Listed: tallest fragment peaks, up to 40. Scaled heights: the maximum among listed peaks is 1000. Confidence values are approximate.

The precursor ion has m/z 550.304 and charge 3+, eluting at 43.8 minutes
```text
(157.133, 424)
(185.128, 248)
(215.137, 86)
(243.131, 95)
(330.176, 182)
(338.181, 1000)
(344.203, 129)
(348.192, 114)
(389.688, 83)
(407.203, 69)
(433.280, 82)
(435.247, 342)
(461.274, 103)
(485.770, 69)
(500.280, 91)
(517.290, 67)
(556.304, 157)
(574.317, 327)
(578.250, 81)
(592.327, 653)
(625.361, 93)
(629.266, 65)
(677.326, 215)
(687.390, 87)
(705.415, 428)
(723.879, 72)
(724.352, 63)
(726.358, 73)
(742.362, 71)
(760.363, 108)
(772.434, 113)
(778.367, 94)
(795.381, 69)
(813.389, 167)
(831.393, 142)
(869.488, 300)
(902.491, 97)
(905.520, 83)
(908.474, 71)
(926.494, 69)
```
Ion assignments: 157.133 is a2; 185.128 is b2; 215.137 is int LE-CO; 243.131 is int LE; 344.203 is y7-H2O++; 517.290 is y5-H2O; 574.317 is y6-H2O; 592.327 is y6; 687.390 is y7-H2O; 705.415 is y7; 723.879 is y14-H2O++; 726.358 is b7-H2O; 813.389 is b8-H2O; 831.393 is b8; 905.520 is y9; 926.494 is b9-H2O
Peptide candidates:
  AILESTESLLGSTSIK 90%
Modified residues: none; Elemental formula: C71H125N17O27; Calculated monoisotopic mass: 1647.8931 Da; Cleavages seen: 5 of 15; Precursor neutral mass: 1647.890 Da; Order not fixed by the main ion series: A1-I2, L3-E7, G11-K16

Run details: Recorded for this sample: run type: standard. The peptide ions were fragmented by HCD. No biological sample was used; the peptides were synthesised.